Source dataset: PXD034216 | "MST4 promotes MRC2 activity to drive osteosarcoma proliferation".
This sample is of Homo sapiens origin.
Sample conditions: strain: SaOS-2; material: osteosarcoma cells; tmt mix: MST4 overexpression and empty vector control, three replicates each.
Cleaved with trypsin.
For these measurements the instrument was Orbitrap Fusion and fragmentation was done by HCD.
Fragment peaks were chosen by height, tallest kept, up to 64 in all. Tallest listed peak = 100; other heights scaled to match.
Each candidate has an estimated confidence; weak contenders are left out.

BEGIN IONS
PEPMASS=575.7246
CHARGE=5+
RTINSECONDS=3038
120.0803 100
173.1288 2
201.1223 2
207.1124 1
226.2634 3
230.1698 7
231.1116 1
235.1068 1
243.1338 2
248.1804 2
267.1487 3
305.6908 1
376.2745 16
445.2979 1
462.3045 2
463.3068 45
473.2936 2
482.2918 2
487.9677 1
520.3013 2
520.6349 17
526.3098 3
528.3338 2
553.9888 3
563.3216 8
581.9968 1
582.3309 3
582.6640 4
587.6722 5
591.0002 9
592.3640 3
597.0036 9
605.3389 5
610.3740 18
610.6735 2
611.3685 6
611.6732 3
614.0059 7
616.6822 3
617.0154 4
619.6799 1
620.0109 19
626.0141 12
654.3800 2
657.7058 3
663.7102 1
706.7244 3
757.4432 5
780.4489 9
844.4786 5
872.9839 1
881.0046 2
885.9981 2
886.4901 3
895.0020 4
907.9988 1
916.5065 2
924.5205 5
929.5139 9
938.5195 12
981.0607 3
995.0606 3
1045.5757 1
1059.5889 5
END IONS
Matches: {"(tmt)-K(tmt)NITRPFEDQTSLEFFSK(tmt)": 0.99}
Modifications: a TMT 6/10/11-plex tag on the N-terminus, a TMT 6/10/11-plex tag on K1 and a TMT 6/10/11-plex tag on K18; Formula: C123[13C]12H211N28[15N]3O37; Mass error: -1.0 ppm; Bond coverage: 10 of 17; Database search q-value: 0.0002; From protein: Ribosome production factor 2 homolog (RPF2, Q9H7B2); Species: Homo sapiens; Precursor neutral mass: 2873.587 Da; Residues the ladder does not order: K1-E8
Assignments: 376.2745 is y1, 463.3068 is y2, 610.3740 is y3, 305.6908 is y3^2+, 757.4432 is y4, 886.4901 is y5, 482.2918 is b8^3+, 780.4489 is b9^2+, 520.6349 is b9^3+, 844.4786 is b10^2+, 563.3216 is b10^3+, 895.0020 is b11^2+, 597.0036 is b11^3+, 938.5195 is b12^2+, 626.0141 is b12^3+, 995.0606 is b13^2+, 663.7102 is b13^3+, 1059.5889 is b14^2+, 706.7244 is b14^3+, 445.2979 is y2-H2O, 592.3640 is y3-H2O, 885.9981 is b11-H2O^2+, 929.5139 is b12-H2O^2+, 173.1288 is internal SL-CO, 201.1223 is internal SL, 207.1124 is internal FS-CO, 235.1068 is internal FS, 243.1338 is internal LE, 120.0803 is imm. F, 230.1698 is whole tag